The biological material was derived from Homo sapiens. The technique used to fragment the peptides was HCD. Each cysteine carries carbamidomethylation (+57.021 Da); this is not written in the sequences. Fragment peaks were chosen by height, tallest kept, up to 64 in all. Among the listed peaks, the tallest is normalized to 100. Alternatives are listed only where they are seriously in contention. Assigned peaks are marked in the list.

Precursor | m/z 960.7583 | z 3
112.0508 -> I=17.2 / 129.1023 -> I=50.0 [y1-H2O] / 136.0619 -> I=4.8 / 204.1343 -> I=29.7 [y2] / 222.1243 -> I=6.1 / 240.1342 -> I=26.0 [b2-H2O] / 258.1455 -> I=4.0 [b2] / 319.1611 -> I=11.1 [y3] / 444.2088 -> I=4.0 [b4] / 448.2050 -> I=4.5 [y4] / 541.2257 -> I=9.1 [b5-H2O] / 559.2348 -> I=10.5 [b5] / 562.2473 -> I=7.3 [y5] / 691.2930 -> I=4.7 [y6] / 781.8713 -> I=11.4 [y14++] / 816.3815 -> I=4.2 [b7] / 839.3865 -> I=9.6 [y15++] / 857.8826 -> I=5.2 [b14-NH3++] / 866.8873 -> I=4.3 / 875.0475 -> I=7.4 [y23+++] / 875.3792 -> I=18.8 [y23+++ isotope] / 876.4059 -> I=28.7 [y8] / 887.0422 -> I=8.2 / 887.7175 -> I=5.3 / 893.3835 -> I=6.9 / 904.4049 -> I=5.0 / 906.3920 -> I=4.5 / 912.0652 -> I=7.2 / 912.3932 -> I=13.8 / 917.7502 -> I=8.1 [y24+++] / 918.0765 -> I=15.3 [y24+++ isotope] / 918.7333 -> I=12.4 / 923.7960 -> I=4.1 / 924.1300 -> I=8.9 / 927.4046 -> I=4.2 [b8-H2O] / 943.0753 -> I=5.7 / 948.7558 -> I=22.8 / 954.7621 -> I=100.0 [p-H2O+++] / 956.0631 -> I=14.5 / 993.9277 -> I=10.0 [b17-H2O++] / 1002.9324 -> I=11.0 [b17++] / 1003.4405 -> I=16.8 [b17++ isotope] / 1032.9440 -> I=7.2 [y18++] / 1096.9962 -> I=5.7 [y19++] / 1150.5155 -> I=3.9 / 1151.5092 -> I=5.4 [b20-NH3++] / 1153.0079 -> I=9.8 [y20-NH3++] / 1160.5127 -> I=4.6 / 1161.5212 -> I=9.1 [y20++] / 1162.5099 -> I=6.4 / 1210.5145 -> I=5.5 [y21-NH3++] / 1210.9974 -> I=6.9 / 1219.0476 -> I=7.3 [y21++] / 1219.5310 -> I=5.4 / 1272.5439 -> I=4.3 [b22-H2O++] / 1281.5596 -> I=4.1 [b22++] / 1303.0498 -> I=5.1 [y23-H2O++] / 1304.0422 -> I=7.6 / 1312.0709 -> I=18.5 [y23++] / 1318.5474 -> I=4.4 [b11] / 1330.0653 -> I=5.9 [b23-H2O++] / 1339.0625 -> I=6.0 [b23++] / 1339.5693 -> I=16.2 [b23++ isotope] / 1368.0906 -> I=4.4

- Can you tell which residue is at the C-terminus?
  That is lysine (K).

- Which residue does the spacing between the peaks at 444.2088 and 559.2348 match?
  The interval measures 115.0260 and matches aspartate (D), residue mass 115.0269.

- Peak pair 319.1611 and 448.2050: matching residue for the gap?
  Subtraction gives 129.0439, which matches the residue mass of glutamate (E) (129.0426).

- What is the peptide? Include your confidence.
  EKGEDEKEEEDRKETGDGKENEDGK
Conf.: 0.99